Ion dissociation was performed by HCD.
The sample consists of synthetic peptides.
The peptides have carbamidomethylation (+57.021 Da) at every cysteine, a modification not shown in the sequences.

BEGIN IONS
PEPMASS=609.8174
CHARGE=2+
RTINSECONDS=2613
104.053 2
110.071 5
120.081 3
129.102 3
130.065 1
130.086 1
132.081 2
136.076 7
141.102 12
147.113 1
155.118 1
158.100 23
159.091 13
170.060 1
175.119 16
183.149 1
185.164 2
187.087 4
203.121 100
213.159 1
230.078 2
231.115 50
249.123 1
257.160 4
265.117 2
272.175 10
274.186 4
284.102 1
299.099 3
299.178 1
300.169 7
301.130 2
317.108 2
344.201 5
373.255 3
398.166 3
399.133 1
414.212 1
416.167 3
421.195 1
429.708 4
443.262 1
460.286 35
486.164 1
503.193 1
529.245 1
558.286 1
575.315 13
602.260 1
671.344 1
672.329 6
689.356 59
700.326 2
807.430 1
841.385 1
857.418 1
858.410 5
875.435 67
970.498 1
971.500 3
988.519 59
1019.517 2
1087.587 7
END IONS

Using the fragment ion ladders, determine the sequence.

The precursor's neutral mass is 1217.620 Da, given m/z 609.8174 and charge 2+.

For the y series, read from the C-terminus and start from water plus a proton (19.018):
y1 175.119: +156.101 = R
y2 274.186: +99.067 = V
y3 373.255: +99.069 = V
y4 460.286: +87.031 = S
y5 575.315: +115.029 = D
y6 689.356: +114.041 = N
y7 875.435: +186.079 = W
y8 988.519: +113.084 = L/I
y9 1087.587: +99.068 = V
Beyond the last y ion, up to the whole peptide (MH+): 131.04 = M

Reading from the N-terminal end, the b series starts at a proton (1.007):
b2 231.115: +230.108 = maybe E + T, or M + V; order not shown
b3 344.201: +113.086 = L/I

The peptide comes out as MVLWNDSVVR, calculated mass 1217.623 Da. The steps do not tell L from I, so the letters chosen there are not shown by the ladders.

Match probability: 99%
Fragment matches: 104.053 immonium M | 159.091 immonium W | 175.119 y1 | 185.164 VL-CO internal | 203.121 a2 | 213.159 VL internal | 230.078 ND internal | 231.115 b2 | 257.160 y2-NH3 | 272.175 LW-CO internal | 274.186 y2 | 299.099 NDS-H2O internal | 300.169 LW internal | 301.130 WN internal | 317.108 NDS internal | 344.201 b3 | 373.255 y3 | 414.212 LWN internal | 429.708 y7-NH3 2+ | 443.262 y4-NH3 | 460.286 y4 | 558.286 y5-NH3 | 575.315 y5 | 671.344 y6-H2O | 672.329 y6-NH3 | 689.356 y6 | 857.418 y7-H2O | 858.410 y7-NH3 | 875.435 y7 | 971.500 y8-NH3 | 988.519 y8 | 1087.587 y9